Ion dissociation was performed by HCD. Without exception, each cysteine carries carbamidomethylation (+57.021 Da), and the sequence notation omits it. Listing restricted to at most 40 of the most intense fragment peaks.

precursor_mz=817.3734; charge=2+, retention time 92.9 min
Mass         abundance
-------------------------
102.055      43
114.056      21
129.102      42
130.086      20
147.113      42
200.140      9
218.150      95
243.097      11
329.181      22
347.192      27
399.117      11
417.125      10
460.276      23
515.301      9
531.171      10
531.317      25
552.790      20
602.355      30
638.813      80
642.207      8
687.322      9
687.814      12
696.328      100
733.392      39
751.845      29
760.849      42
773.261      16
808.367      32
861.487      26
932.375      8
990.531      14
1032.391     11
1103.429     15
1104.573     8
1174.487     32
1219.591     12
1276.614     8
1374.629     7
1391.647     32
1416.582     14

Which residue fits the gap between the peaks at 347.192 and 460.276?
That is a gap of 113.084, so it matches leucine or isoleucine (L/I) (residue mass 113.084).

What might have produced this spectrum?
- (carb)-AENGDNEKMAALEAK | high, 90%

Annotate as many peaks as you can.
147.11 [y1], 218.15 [y2], 347.19 [y3], 460.28 [y4], 531.32 [y5], 602.36 [y6], 733.39 [y7], 861.49 [y8], 990.53 [y9], 1104.57 [y10], 552.79 [y10^2], 1219.59 [y11], 1276.61 [y12], 638.81 [y12^2], 773.26 [b7], 1032.39 [b9], 1103.43 [b10], 1174.49 [b11], 129.10 [y1-18], 130.09 [y1-17], 200.14 [y2-18], 329.18 [y3-18], 687.32 [y13-17^2], 751.85 [y14-17^2], 808.37 [precursor-18^2], 102.06 [immonium E]

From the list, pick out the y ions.
y1, y2, y3, y4, y5, y6, y7, y8, y9, y10, y11 and y12.

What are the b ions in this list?
b7, b9, b10 and b11.

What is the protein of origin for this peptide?
Lupus La protein (SSB, P05455), residues 2 to 16.